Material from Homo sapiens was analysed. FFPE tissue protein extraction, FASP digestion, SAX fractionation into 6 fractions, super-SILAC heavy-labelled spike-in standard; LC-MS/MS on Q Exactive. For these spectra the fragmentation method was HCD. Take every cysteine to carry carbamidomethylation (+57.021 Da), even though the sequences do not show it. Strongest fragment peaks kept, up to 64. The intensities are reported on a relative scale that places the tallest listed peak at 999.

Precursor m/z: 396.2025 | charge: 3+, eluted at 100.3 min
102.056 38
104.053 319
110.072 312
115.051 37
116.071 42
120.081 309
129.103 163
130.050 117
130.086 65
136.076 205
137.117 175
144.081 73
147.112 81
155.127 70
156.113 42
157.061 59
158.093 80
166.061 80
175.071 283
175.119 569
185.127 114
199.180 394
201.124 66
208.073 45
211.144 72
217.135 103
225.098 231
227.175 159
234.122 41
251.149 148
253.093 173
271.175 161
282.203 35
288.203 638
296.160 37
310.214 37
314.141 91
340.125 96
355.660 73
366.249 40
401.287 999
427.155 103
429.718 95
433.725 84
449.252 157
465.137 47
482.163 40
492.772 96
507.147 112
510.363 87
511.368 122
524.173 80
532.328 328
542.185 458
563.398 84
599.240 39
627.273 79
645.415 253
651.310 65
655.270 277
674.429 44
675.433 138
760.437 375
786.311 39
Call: DSSHDLMLLR
P(correct): 0.99
Could also be: none
Mods: none
Theoretical neutral mass: 1185.5812 Da
Error: +3.8 ppm
Explained intensity: 66%
Residues whose order the peaks leave open: D1-S2
What each peak is:
  401.287 y(3)
  288.203 y(2)
  175.119 y(1)
  542.185 b(5)
  199.180 int(LL-CO)
  760.437 y(6)
  532.328 y(4)
  104.053 immonium M
  110.072 immonium H
  175.071 a(2)
  655.270 b(6)
  645.415 y(5)
  225.098 int(SH)
  253.093 int(HD)
  271.175 y(2)-NH3
  227.175 int(LL)
  449.252 y(7)++
  427.155 b(4)
  492.772 y(8)++
  340.125 int(SHD)
  524.173 b(5)-H2O
  158.093 y(1)-NH3
  627.273 a(6)
  786.311 b(7)